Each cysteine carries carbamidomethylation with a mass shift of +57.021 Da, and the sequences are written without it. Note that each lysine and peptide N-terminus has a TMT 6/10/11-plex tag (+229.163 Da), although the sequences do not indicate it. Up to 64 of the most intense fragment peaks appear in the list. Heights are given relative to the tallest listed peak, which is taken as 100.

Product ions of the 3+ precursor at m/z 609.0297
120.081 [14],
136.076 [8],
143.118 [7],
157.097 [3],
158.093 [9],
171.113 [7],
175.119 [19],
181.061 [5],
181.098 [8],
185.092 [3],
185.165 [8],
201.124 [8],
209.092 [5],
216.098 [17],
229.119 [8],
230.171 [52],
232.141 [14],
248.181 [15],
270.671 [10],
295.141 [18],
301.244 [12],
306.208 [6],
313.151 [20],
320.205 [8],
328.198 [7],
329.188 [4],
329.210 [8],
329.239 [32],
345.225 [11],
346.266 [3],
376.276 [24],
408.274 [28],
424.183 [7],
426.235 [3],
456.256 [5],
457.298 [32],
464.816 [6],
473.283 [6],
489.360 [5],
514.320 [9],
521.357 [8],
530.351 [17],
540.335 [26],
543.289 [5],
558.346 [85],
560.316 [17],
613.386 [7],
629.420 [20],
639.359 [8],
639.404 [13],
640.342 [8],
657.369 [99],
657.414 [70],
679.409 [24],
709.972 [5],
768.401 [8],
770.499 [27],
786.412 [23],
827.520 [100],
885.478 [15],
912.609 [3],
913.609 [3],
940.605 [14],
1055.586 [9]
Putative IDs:
1. VQTVLGLVEPSQLGR - high
Modified residues: only the fixed ones
Molecular formula: C78[13C]4H142N21[15N]O24
Calculated monoisotopic mass: 1824.0672 Da
Precursor error: +0.0 ppm
Intensity explained: 80%
Bond coverage: 14 of 14
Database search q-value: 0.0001
Source protein: N-acetyltaurine hydrolase (Pter, Q60866)
Protein's organism: Mus musculus
Assignments: 143.118 LG-CO internal, 157.097 PS-CO internal, 158.093 y1-NH3, 171.113 LG internal, 175.119 y1, 185.092 PS internal, 201.124 TV internal, 216.098 SQ internal, 229.119 VE internal, 230.171 tag ion, 232.141 y2, 295.141 PSQ-H2O internal, 301.244 a1, 313.151 PSQ internal, 328.198 y3-NH3, 329.188 y6++, 329.239 b1, 345.225 y3, 426.235 PSQL internal, 456.256 y4-NH3, 457.298 b2, 473.283 y4, 530.351 a3, 540.335 b3-H2O, 543.289 y5-NH3, 558.346 b3, 560.316 y5, 629.420 a4, 639.359 y6-H2O, 639.404 b4-H2O, 640.342 y6-NH3, 657.369 y6, 657.414 b4, 768.401 y7-H2O, 770.499 b5, 786.412 y7, 827.520 b6, 885.478 y8, 912.609 a7, 913.609 a7 isotope, 940.605 b7, 1055.586 y10

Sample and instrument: The material is from Mus musculus. Sample conditions: material: liver. Enzyme: trypsin. Mass spectrometer used: Q Exactive HF.